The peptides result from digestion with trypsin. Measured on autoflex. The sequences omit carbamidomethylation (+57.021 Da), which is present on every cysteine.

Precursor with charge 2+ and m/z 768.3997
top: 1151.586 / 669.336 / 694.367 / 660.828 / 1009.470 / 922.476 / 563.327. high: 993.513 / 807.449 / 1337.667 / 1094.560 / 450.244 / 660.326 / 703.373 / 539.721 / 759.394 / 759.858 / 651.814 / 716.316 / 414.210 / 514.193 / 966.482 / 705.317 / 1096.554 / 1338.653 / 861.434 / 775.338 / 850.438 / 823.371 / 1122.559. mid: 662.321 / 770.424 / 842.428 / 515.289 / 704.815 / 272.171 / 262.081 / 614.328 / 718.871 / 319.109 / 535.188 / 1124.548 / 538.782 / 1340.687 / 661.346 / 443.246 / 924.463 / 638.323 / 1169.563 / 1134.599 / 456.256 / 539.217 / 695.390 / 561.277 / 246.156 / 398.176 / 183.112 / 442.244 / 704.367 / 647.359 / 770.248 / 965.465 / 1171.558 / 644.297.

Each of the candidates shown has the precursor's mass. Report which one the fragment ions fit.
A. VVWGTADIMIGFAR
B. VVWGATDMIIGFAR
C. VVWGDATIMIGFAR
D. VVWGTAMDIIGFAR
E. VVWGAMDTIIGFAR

A = VVWGTADIMIGFAR.

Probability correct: 99%
Peak assignments: {"y2": 246.156, "y4": 450.244, "y5": 563.327, "y6": 694.367, "y7": 807.449, "y8": 922.476, "y9": 993.513, "y10": 1094.560, "y11": 1151.586, "y12": 1337.667, "y12++": 669.336, "y13++": 718.871, "b4": 442.244, "b6": 614.328, "b8": 842.428, "y10-H2O++": 538.782, "y12-H2O++": 660.326, "y12-NH3++": 660.828, "precursor-H2O++": 759.394}
Probably mixed in: LNWLSVDFNNWK, 2+, precursor 768.38. Ions: b3 414.210, y4 561.277, y6 823.371, y8 1009.470, y9 1122.559